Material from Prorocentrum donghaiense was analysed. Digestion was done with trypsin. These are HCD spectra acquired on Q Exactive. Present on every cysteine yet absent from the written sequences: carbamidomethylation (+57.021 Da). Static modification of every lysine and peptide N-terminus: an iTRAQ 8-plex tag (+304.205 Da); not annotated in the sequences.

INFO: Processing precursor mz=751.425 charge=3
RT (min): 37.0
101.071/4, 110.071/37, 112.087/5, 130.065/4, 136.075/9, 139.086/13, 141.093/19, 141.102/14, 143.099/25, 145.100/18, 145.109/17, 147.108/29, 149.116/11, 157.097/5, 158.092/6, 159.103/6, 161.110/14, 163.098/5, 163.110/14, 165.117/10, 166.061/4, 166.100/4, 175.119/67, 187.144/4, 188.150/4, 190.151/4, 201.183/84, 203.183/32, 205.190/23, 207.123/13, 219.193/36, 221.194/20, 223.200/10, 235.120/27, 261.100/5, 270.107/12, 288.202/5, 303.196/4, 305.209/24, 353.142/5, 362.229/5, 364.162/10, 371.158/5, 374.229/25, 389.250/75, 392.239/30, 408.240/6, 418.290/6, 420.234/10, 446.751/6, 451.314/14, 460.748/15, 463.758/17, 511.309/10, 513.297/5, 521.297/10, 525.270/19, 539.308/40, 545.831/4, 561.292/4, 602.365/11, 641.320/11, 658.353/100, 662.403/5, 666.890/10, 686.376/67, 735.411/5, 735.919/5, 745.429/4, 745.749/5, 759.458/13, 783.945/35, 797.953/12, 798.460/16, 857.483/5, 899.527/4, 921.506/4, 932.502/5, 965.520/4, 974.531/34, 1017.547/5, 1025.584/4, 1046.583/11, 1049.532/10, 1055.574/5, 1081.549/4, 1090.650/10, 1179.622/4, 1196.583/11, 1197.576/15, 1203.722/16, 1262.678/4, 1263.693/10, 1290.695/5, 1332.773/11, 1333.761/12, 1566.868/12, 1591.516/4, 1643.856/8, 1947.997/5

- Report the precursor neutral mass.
  2251.253 Da, i.e. (m/z − 1.00728) × 3.

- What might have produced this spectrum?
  {"SFFPHELKPGDTIR": "firm"}

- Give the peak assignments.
  y1 (175.119); y2 (288.202); y3 (389.250); y5 (561.292); y6 (658.353); y7 (1090.650); y7++ (545.831); y8 (1203.722); y8++ (602.365); y9 (1332.773); y9++ (666.890); y10++ (735.411); y11 (1566.868); y11++ (783.945); y12++ (857.483); b1 (392.239); b2 (539.308); b3 (686.376); b5++ (460.748); b6 (1049.532); b6++ (525.270); b8++ (797.953); b11++ (932.502); y1-NH3 (158.092); y6-NH3 (641.320); b2-H2O (521.297); b12-NH3 (1947.997); b12-NH3++ (974.531); a2 (511.309); precursor-H2O+++ (745.429); precursor-NH3+++ (745.749); internal PH-CO (207.123); internal PH (235.120); internal PGD (270.107); internal PHE (364.162); immonium H (110.071); immonium R-NH3 (112.087); cleaved tag (305.209); y10++ iso1 (735.919); b8++ iso1 (798.460)

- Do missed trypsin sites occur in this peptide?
  There are none.

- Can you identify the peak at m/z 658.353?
  At m/z 658.353 the ion is y6, which denotes the last 6 residues (PGDTIR), charge 1+.